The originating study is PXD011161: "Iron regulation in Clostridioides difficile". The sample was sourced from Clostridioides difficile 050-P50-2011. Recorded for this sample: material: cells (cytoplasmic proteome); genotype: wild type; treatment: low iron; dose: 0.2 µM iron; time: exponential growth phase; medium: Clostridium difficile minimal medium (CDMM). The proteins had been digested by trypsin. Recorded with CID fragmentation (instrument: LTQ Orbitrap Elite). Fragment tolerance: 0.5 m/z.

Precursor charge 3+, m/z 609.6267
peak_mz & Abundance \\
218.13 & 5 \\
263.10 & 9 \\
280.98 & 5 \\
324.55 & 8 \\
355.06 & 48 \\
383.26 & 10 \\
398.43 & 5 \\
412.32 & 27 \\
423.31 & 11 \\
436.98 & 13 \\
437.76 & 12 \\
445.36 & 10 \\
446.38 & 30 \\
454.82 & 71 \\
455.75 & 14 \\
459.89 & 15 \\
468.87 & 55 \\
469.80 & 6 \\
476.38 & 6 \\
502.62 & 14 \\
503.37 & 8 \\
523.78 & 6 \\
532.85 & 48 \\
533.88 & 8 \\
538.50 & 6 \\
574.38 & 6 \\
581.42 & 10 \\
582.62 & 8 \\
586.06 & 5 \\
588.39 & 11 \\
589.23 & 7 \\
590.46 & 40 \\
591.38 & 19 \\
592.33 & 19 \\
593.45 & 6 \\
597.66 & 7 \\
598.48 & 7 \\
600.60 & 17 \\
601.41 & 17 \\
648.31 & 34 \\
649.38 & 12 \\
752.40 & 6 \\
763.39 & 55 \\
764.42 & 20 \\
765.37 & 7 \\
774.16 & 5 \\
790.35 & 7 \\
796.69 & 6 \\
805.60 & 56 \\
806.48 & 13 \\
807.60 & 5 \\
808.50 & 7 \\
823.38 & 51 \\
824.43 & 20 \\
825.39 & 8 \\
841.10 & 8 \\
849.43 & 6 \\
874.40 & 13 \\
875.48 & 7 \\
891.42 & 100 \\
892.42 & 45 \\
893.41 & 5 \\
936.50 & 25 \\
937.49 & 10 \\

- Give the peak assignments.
  218.13 -> y2 +AK; 648.31 -> y6; 763.39 -> y7 +D; 891.42 -> y8 +Q; 446.38 -> y8++; 502.62 -> y9++ +I; 538.50 -> y10++ +A; 476.38 -> b4; 752.40 -> b6 +EM(+15.99); 823.38 -> b7 +A; 412.32 -> b7++; 936.50 -> b8 +I; 468.87 -> b8++; 532.85 -> b9++ +Q; 590.46 -> b10++ +D; 805.60 -> b14++; 874.40 -> y8-NH3; 459.89 -> b8-H2O++; 523.78 -> b9-H2O++; 581.42 -> b10-H2O++; 841.10 -> b15++ or y15-H2O++; 649.38 -> y6 13C; 764.42 -> y7 13C; 824.43 -> b7 13C; 875.48 -> y8-NH3 13C; 892.42 -> y8 13C; 937.49 -> b8 13C

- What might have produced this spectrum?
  {"KM(+15.99)LSEM(+15.99)AIQDPEGFAK": 0.99}

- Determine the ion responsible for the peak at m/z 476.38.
  The ion at m/z 476.38 is b4, corresponding to the first 4 residues (KMLS), charge 1+.

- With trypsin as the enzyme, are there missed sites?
  1, namely after K1.